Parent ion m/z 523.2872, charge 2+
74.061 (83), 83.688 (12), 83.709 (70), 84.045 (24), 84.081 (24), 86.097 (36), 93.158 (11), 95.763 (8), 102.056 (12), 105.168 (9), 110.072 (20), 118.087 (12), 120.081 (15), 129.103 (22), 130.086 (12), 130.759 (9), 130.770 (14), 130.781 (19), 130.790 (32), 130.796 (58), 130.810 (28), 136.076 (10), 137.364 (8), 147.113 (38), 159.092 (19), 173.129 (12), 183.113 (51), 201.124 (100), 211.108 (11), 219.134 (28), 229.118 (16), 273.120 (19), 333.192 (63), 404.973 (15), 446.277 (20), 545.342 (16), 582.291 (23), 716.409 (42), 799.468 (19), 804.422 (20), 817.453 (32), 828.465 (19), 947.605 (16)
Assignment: EVTGNVIWK
Chance of being right: 0.99
Not ruled out: none
Monoisotopic mass: 1044.5604 Da; Mass error: -0.5 ppm; Matched intensity: 54%; Backbone bonds with an ion: 6 of 8; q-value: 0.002; Organism: Homo sapiens
Peak identities:
m/z 147.11: y1
m/z 333.19: y2
m/z 446.28: y3
m/z 545.34: y4
m/z 716.41: y6
m/z 817.45: y7
m/z 229.12: b2
m/z 129.10: y1-18
m/z 130.09: y1-17
m/z 211.11: b2-18
m/z 582.29: b6-18
m/z 102.06: a1
m/z 201.12: a2
m/z 273.12: int(TGN)
m/z 74.06: imm T
m/z 84.05: imm E-18
m/z 84.08: imm K-17
m/z 86.10: imm L/I
m/z 159.09: imm W

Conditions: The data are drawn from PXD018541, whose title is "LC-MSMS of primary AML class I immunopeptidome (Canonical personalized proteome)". Taxon: Homo sapiens. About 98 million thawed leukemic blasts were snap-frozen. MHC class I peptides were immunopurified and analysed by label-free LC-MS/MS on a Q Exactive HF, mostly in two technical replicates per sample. Sample details: material: leukemic blasts; clinical group: acute myeloid leukemia; extract: MHC class I peptides. The peptides were analyzed without enzymatic digestion. Instrument: Q Exactive HF.